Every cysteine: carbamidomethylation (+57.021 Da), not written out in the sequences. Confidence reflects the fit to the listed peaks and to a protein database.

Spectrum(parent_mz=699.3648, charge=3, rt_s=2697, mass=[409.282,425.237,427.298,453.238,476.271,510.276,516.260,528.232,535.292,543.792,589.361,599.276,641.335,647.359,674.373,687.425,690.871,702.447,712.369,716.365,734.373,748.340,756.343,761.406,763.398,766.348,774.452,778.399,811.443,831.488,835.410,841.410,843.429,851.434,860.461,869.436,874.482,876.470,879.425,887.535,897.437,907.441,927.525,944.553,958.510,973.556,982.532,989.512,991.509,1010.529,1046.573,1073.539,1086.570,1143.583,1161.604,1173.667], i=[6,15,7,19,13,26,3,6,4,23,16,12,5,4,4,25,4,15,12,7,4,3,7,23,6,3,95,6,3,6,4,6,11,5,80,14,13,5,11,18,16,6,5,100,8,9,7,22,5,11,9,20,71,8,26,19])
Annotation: y6 = 674.373, y7 = 761.406, y8 = 874.482, y9 = 989.512, y10 = 1086.570, y10^2+ = 543.792, b6 = 734.373, b7 = 897.437, b8 = 1010.529, b6-H2O = 716.365, b7-H2O = 879.425, a7 = 869.436, a8 = 982.532, internal PDLSD = 528.232
Shortlist:
* K(+27.99)FETLSYLPDLSDVELAK	15%
* KFETLS(+27.99)YLPDLSDVELAK	10%
* (+27.99)-KFETLSYLPDLSDVELAK	5%
* KFET(+27.99)LSYLPDLSDVELAK	5%
The site of the modification is ambiguous.

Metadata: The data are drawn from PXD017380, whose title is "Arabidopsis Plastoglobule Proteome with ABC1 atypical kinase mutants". Source organism: Arabidopsis thaliana. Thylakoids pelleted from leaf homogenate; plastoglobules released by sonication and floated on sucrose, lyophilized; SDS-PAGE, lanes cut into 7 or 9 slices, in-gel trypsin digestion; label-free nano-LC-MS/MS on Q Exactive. Conditions of this sample: strain: Col-0; time: 2.5 weeks growth; medium: soil, 16 hour photoperiod. Digested with trypsin. Data acquired on Q Exactive.